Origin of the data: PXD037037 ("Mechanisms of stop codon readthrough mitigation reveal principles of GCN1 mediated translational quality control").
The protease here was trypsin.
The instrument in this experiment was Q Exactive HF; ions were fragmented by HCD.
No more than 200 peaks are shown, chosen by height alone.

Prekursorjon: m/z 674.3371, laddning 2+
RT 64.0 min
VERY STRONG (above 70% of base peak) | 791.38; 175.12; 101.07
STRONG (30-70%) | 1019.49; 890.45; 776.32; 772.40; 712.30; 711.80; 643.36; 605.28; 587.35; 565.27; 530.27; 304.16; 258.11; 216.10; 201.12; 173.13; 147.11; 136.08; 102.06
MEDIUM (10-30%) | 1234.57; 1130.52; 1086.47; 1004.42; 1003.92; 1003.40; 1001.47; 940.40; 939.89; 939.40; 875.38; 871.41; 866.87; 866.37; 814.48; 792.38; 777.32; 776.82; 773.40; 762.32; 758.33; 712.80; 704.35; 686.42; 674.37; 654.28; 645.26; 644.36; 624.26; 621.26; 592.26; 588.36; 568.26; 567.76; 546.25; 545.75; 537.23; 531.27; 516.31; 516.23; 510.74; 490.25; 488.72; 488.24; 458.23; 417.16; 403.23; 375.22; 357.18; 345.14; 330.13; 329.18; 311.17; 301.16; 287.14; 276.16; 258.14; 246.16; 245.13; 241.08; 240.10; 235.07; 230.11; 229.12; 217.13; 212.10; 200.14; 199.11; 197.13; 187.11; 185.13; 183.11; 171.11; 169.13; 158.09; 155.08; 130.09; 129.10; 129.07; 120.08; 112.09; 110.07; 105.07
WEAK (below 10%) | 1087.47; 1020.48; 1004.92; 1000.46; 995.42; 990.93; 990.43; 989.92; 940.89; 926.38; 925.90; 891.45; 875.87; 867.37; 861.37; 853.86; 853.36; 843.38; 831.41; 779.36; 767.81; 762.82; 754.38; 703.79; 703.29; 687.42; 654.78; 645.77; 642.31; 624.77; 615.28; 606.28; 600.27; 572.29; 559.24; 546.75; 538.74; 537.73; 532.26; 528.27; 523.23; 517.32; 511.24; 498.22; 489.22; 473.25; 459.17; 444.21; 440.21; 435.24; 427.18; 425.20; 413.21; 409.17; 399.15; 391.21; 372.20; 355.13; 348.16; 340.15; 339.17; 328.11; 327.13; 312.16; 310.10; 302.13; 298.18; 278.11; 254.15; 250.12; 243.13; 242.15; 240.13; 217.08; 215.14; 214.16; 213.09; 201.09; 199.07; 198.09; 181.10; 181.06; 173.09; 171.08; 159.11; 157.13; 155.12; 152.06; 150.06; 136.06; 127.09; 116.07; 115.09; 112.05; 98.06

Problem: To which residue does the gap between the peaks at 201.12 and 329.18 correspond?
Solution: The gap equals 128.06 and corresponds to glutamine (Q), which has a residue mass of 128.06.

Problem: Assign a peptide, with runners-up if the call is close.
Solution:
#1 LSQEVSVDDVEK (very strong)

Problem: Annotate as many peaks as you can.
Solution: 101.07 is Imm-Q, 102.06 is Imm-E, 129.10 is y1-H2O, 130.09 is y1-NH3, 147.11 is y1, 173.13 is a2, 183.11 is b2-H2O, 201.12 is b2, 258.14 is y2-H2O, 276.16 is y2, 302.13 is internal SVD, 311.17 is b3-H2O, 312.16 is b3-NH3, 327.13 is internal SQE-H2O, 329.18 is b3, 330.13 is internal VDD, 339.17 is internal QEV-H2O, 345.14 is internal SQE, 357.18 is internal QEV, 375.22 is y3, 417.16 is internal SVDD, 440.21 is b4-H2O, 444.21 is internal SQEV, 458.23 is b4, 459.17 is internal DDVE, 490.25 is y4, 565.27 is y10-H2O^2+, 605.28 is y5, 606.28 is y5 isotope, 704.35 is y6, 791.38 is y7, 792.38 is y7 isotope, 890.45 is y8, 891.45 is y8 isotope, 1001.47 is y9-H2O, 1019.49 is y9, 1130.52 is y10-NH3

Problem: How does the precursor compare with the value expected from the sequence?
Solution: Calculated m/z: 674.3355; error: +2.3 ppm.

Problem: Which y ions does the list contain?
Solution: y1, y2, y3, y4, y5, y6, y7, y8 and y9.